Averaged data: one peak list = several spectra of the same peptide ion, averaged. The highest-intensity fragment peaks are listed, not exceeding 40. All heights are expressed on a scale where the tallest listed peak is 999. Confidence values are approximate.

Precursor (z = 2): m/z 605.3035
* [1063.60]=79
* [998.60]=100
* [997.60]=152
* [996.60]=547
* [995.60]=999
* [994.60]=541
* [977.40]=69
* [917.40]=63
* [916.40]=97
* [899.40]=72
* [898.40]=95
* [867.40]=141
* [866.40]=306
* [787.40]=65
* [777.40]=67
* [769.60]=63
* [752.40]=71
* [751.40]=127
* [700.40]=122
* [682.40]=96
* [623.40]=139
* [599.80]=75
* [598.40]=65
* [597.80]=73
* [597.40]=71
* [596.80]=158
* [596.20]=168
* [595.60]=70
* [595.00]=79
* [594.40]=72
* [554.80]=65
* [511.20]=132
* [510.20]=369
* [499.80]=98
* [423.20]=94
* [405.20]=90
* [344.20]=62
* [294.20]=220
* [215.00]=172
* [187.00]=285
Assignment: TLEDQLSEFK - 99%
Modifications: none | Elemental formula: C53H84N12O20 | Calculated mass: 1208.5925 Da
Fragment ions: y8 = 995.60, y8 iso1 = 996.60, y4 = 510.20, y7 = 866.40, a2 = 187.00, y2 = 294.20, b2 = 215.00, prec-H2O++ = 596.20, y7 iso1 = 867.40, y5 = 623.40, y4 iso1 = 511.20, y6 = 751.40, b6 = 700.40, b8 = 916.40, b6-H2O = 682.40, b8-H2O = 898.40, y3 = 423.20, y3-H2O = 405.20, b9 = 1063.60, y6 iso1 = 752.40, y8-H2O = 977.40, b7 = 787.40, y9++ = 554.80, b8 iso1 = 917.40, b3 = 344.20

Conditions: organism=Danio rerio. Fragmented using CID. Fragment m/z values are accurate only to about 0.5.